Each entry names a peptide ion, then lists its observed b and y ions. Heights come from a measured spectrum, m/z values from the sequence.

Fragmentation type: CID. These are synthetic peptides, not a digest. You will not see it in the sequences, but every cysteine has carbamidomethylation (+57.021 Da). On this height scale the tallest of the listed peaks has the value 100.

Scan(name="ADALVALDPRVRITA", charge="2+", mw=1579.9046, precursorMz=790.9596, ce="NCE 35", peaks=[
    (258.108, 2, "b3"),
    (371.193, 9, "b4"),
    (406.759, 71, "y7^2"),
    (460.288, 2, "y4"),
    (470.261, 6, "b5"),
    (541.298, 6, "b6"),
    (556.333, 1, "y10^2"),
    (559.356, 3, "y5"),
    (605.867, 2, "y11^2"),
    (639.370, 4, "b12^2"),
    (654.382, 6, "b7"),
    (662.409, 3, "y12^2"),
    (695.912, 2, "b13^2"),
    (697.928, 60, "y13^2"),
    (746.436, 9, "b14^2"),
    (755.441, 6, "y14^2"),
    (769.409, 20, "b8"),
    (812.510, 100, "y7"),
    (927.537, 2, "y8"),
    (1111.658, 1, "y10"),
    (1121.631, 1, "b11")
])

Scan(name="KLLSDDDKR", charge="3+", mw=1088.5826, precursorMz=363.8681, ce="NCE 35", peaks=[
    (152.111, 9, "y2^2"),
    (175.119, 7, "y1"),
    (209.624, 100, "y3^2"),
    (221.655, 2, "b4^2"),
    (267.138, 3, "y4^2"),
    (279.168, 1, "b5^2"),
    (303.214, 12, "y2"),
    (355.270, 11, "b3"),
    (368.167, 1, "y6^2"),
    (394.195, 1, "b7^2"),
    (418.241, 4, "y3"),
    (424.709, 7, "y7^2"),
    (442.302, 33, "b4"),
    (458.243, 7, "b8^2"),
    (533.268, 4, "y4"),
    (557.329, 5, "b5"),
    (672.356, 15, "b6"),
    (787.383, 2, "b7")
])

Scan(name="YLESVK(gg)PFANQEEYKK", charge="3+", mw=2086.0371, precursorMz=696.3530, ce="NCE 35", peaks=[
    (275.208, 1, "y2"),
    (277.155, 12, "b2"),
    (406.197, 5, "b3"),
    (412.711, 1, "y6^2"),
    (438.271, 3, "y3"),
    (469.733, 2, "y7^2"),
    (493.229, 3, "b4"),
    (505.251, 3, "y8^2"),
    (539.782, 1, "b8^2"),
    (567.314, 3, "y4"),
    (575.301, 4, "b9^2"),
    (578.785, 4, "y9^2"),
    (592.298, 6, "b5"),
    (627.312, 18, "y10^2"),
    (632.322, 3, "b10^2"),
    (748.381, 28, "y11^2"),
    (760.873, 2, "b12^2"),
    (797.915, 11, "y12^2"),
    (824.415, 2, "y6"),
    (825.394, 1, "b13^2"),
    (834.436, 5, "b6"),
    (841.431, 84, "y13^2"),
    (905.952, 100, "y14^2"),
    (906.926, 70, "b14^2"),
    (931.488, 1, "b7"),
    (938.458, 3, "y7"),
    (962.494, 9, "y15^2"),
    (970.973, 2, "b15^2"),
    (1009.495, 1, "y8"),
    (1078.557, 1, "b8"),
    (1149.594, 2, "b9"),
    (1156.563, 1, "y9"),
    (1253.616, 9, "y10")
])

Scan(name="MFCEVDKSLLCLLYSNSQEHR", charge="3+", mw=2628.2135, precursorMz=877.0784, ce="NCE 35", peaks=[
    (279.116, 2, "b2"),
    (312.178, 9, "y2"),
    (385.681, 1, "y6^2"),
    (429.197, 6, "y7^2"),
    (439.147, 8, "b3"),
    (441.220, 7, "y3"),
    (499.210, 2, "b8^2"),
    (510.728, 16, "y8^2"),
    (555.752, 2, "b9^2"),
    (567.270, 8, "y9^2"),
    (568.189, 10, "b4"),
    (569.279, 11, "y4"),
    (612.294, 5, "b10^2"),
    (623.812, 6, "y10^2"),
    (656.311, 21, "y5"),
    (667.258, 11, "b5"),
    (692.309, 17, "b11^2"),
    (703.828, 12, "y11^2"),
    (748.851, 13, "b12^2"),
    (760.370, 10, "y12^2"),
    (770.354, 29, "y6"),
    (782.285, 17, "b6"),
    (805.393, 23, "b13^2"),
    (816.912, 8, "y13^2"),
    (857.386, 74, "y7"),
    (860.428, 28, "y14^2"),
    (886.925, 2, "b14^2"),
    (910.380, 7, "b7"),
    (924.475, 55, "y15^2"),
    (930.441, 3, "b15^2"),
    (981.989, 35, "y16^2"),
    (987.462, 2, "b16^2"),
    (997.412, 5, "b8"),
    (1020.449, 100, "y8"),
    (1030.978, 3, "b17^2"),
    (1031.523, 34, "y17^2"),
    (1095.007, 3, "b18^2"),
    (1096.044, 16, "y18^2"),
    (1110.496, 10, "b9"),
    (1133.533, 33, "y9"),
    (1159.529, 10, "b19^2"),
    (1176.060, 46, "y19^2"),
    (1223.580, 17, "b10"),
    (1228.058, 10, "b20^2"),
    (1246.617, 10, "y10"),
    (1249.594, 7, "y20^2"),
    (1383.611, 7, "b11"),
    (1406.648, 7, "y11"),
    (1496.695, 5, "b12"),
    (1519.732, 1, "y12"),
    (1609.779, 7, "b13"),
    (1772.842, 3, "b14")
])

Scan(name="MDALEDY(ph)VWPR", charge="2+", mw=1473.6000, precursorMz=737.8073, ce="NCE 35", peaks=[
    (247.075, 15, "b2"),
    (272.172, 74, "y2"),
    (318.112, 60, "b3"),
    (400.678, 2, "y5^2"),
    (431.196, 21, "b4"),
    (458.251, 99, "y3"),
    (522.713, 7, "y7^2"),
    (557.319, 29, "y4"),
    (560.238, 25, "b5"),
    (579.255, 19, "y8^2"),
    (614.774, 51, "y9^2"),
    (672.287, 20, "y10^2"),
    (675.265, 36, "b6"),
    (800.349, 32, "y5"),
    (915.376, 96, "y6"),
    (918.295, 16, "b7"),
    (1017.363, 67, "b8"),
    (1044.419, 81, "y7"),
    (1157.503, 38, "y8"),
    (1203.443, 100, "b9"),
    (1228.540, 11, "y9"),
    (1300.496, 14, "b10"),
    (1343.567, 5, "y10")
])

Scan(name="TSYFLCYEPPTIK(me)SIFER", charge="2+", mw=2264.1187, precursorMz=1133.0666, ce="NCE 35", peaks=[
    (564.314, 1, "y4"),
    (601.351, 3, "y10^2"),
    (651.346, 4, "y5"),
    (747.404, 1, "y12^2"),
    (793.457, 5, "y6"),
    (827.419, 4, "y13^2"),
    (883.961, 4, "y14^2"),
    (906.541, 3, "y7"),
    (935.397, 1, "b7"),
    (957.495, 5, "y15^2"),
    (1007.588, 1, "y8"),
    (1039.027, 6, "y16^2"),
    (1046.011, 5, "b17^2"),
    (1064.439, 4, "b8"),
    (1082.543, 1, "y17^2"),
    (1104.641, 5, "y9"),
    (1201.694, 100, "y10"),
    (1330.737, 14, "y11"),
    (1472.677, 2, "b12"),
    (1493.800, 11, "y12"),
    (1653.830, 10, "y13"),
    (1766.915, 2, "y14"),
    (1814.903, 1, "b15")
])

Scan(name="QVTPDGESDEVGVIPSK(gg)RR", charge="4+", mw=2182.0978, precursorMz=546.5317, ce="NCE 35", peaks=[
    (228.134, 2, "b2"),
    (329.182, 5, "b3"),
    (375.900, 5, "y9^3"),
    (379.225, 2, "y5^2"),
    (418.914, 1, "y10^3"),
    (435.767, 4, "y6^2"),
    (457.256, 2, "y11^3"),
    (485.301, 6, "y7^2"),
    (486.267, 13, "y12^3"),
    (513.812, 100, "y8^2"),
    (563.346, 23, "y9^2"),
    (598.283, 2, "b6"),
    (618.982, 10, "y16^3"),
    (627.867, 6, "y10^2"),
    (652.664, 2, "y17^3"),
    (685.381, 5, "y11^2"),
    (685.687, 5, "y18^3"),
    (727.326, 7, "b7"),
    (728.897, 11, "y12^2"),
    (814.358, 1, "b8"),
    (929.385, 2, "b9"),
    (1058.427, 7, "b10")
])

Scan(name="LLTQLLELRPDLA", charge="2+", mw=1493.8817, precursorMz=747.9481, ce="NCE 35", peaks=[
    (227.175, 1, "b2"),
    (342.706, 2, "y6^2"),
    (415.219, 46, "y4"),
    (456.282, 2, "b4"),
    (540.842, 1, "b9^2"),
    (569.366, 10, "b5"),
    (571.320, 47, "y5"),
    (584.340, 3, "y10^2"),
    (634.864, 8, "y11^2"),
    (646.882, 5, "b11^2"),
    (682.450, 15, "b6"),
    (684.404, 23, "y6"),
    (691.406, 6, "y12^2"),
    (703.424, 28, "b12^2"),
    (811.492, 16, "b7"),
    (813.446, 22, "y7"),
    (924.576, 22, "b8"),
    (926.531, 24, "y8"),
    (1039.615, 7, "y9"),
    (1080.678, 100, "b9"),
    (1167.673, 2, "y10"),
    (1268.721, 4, "y11"),
    (1292.757, 3, "b11")
])